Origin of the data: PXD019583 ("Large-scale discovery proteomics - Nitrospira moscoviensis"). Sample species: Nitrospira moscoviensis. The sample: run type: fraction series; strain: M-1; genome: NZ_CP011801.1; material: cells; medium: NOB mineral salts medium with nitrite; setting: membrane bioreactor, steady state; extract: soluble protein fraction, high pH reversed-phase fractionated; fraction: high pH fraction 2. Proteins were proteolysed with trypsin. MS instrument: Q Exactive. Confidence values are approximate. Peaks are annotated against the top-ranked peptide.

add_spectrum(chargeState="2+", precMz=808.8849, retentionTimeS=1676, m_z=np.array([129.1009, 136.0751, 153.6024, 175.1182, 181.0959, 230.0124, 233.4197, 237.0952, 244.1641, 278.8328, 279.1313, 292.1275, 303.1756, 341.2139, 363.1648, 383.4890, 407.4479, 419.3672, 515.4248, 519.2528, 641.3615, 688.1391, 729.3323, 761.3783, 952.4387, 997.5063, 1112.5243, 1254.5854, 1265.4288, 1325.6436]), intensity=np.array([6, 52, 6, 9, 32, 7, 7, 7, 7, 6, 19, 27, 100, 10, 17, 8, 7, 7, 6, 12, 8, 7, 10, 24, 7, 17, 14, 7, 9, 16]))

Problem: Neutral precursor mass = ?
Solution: Mass (neutral) 1615.755 Da, computed as (m/z − 1.00728) × 2.

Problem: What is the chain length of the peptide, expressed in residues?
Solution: Its length is 14 residues.

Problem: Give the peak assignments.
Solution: {"y1": 175.12, "y2": 303.18, "y4": 519.25, "y6": 761.38, "y8": 997.51, "y9": 1112.52, "y11": 1254.59, "y12": 1325.64, "b2": 292.13, "b3": 363.16, "b9-NH3": 952.44, "Imm-Y": 136.08}

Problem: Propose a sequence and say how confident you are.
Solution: YQAAADHVIETDQR
Certainty: high
Alternatives: none found

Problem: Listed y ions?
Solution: y1, y2, y4, y6, y8, y9, y11 and y12.

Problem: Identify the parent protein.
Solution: Shikimate kinase (aroK, A0A0K2G759), residues 140 to 153.

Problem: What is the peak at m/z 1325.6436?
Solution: The ion y12 accounts for m/z 1325.6436: the last 12 residues (AAADHVIETDQR), charge 1+.